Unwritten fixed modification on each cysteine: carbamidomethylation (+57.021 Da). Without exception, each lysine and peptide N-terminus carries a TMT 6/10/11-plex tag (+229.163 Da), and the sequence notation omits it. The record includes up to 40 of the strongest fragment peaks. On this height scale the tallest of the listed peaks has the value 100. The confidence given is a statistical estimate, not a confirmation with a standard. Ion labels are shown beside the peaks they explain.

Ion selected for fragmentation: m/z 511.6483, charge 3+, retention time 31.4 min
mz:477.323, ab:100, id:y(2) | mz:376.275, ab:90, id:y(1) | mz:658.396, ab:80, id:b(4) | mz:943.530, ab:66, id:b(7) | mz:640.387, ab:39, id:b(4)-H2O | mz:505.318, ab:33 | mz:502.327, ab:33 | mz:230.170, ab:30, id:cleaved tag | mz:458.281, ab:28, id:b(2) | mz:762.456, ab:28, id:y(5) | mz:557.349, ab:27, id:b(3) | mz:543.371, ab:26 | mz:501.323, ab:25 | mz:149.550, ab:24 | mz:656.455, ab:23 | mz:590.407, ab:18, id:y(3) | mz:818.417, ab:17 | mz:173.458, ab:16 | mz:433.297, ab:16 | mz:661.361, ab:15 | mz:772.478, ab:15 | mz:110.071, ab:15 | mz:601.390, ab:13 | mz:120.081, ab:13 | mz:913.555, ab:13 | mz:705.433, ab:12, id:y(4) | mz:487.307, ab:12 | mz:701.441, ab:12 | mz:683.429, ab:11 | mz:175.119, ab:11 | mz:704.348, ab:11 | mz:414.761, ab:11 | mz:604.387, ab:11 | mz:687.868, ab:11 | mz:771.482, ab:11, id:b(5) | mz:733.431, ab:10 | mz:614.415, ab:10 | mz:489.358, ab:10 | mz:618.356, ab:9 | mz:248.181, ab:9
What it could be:
- LDVTLGDLTK (0.99)
Theoretical neutral mass: 1531.9227 Da
Error: +0.2 ppm
Intensity explained: 55%

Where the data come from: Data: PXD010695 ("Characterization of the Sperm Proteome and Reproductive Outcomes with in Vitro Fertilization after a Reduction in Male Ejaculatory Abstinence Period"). The analysed material came from Homo sapiens. Sample details: material: sperm from semen; clinical group: normal. Peptides were produced with trypsin as the protease. The instrument in this experiment was Orbitrap Fusion; ions were fragmented by HCD.